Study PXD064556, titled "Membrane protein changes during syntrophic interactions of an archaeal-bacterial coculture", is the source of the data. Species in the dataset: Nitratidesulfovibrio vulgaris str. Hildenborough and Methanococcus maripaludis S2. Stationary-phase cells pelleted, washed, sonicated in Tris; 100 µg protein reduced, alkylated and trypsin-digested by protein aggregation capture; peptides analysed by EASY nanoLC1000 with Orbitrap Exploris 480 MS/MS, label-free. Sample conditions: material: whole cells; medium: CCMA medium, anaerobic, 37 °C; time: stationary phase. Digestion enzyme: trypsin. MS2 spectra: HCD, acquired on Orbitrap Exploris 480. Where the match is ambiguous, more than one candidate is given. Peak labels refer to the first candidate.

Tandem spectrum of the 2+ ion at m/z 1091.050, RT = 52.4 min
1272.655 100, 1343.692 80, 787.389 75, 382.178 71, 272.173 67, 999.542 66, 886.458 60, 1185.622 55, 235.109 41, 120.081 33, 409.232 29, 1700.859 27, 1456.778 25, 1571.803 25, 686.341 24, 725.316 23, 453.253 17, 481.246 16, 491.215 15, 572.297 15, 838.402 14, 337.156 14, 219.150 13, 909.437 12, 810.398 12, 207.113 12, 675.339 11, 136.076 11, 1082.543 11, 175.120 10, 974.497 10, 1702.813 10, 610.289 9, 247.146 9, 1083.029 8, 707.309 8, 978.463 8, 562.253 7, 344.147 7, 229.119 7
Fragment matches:
- y1 +R, 175.120
- y2 +P, 272.173
- y3 +H, 409.232
- y4 +Y, 572.297
- y5 +N, 686.341
- y6 +T, 787.389
- y7 +V, 886.458
- y8 +L, 999.542
- y9 +W, 1185.622
- y10 +S, 1272.655
- y11 +A, 1343.692
- y12 +L, 1456.778
- y13 +D, 1571.803
- y14 +E, 1700.859
- b2 +YA, 235.109
- b3 +F, 382.178
- b4 +V, 481.246
- b5 +E, 610.289
- b6 +D, 725.316
- b7 +L, 838.402
- b8 +A, 909.437
- b6-18, 707.309
- b9-18, 978.463
- a2, 207.113
- a4, 453.253
- parent-17^2+, 1082.543
- internal-FV-28, 219.150
- internal-VE, 229.119
- internal-FV, 247.146
- internal-VED, 344.147
- internal-FVED, 491.215
- imm(F), 120.081
- imm(Y), 136.076
Top candidate: YAFVEDLASWLVTNYHPR, probability 99%
Elemental formula: C103H145N25O28 | Theoretical neutral mass: 2180.0691 Da | Bonds covered: 16 of 17 | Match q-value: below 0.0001 | Measured neutral mass: 2180.085 Da | Residues whose order the peaks leave open: Y1-A2